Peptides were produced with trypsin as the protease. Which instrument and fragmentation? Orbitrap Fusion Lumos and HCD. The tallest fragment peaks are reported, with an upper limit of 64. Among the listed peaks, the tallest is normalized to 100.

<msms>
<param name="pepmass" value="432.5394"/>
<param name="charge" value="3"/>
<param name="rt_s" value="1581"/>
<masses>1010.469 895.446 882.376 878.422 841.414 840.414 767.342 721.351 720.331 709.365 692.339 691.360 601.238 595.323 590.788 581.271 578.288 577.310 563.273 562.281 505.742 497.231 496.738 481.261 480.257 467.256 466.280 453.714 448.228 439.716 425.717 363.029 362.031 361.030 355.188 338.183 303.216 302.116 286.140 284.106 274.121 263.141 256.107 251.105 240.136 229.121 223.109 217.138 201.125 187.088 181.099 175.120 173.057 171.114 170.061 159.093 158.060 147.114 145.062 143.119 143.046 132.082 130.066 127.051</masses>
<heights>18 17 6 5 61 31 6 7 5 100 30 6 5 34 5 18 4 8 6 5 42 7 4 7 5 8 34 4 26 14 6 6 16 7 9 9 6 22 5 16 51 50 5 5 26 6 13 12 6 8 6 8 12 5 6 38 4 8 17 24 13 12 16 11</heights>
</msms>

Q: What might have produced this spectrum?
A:
#1 DGLN[+0.9840]WNEYRK 99%

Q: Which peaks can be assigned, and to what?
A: 709.365 (y5); 274.121 (internal N[+0.9840]W-CO); 505.742 (y7(2+)); 159.093 (Imm-W); 595.323 (y4); 466.280 (y3); 692.339 (y5-NH3); 448.228 (y6(2+)); 143.119 (internal GL-CO); 302.116 (internal N[+0.9840]W); 1010.469 (y7); 145.062 (a2); 895.446 (y6); 439.716 (y6-NH3(2+)); 173.057 (b2); 355.188 (y5(2+)); 577.310 (y4-H2O); 147.114 (y1); 497.231 (y7-NH3(2+)); 691.360 (y5-H2O); 201.125 (internal LN[+0.9840]-CO); 303.216 (y2); 229.121 (internal LN[+0.9840]); 171.114 (internal GL); 562.281 (y8(2+)); 590.788 (y9(2+)); 286.140 (b3); 878.422 (y6-NH3); 496.738 (y7-H2O(2+)); 578.288 (y4-NH3)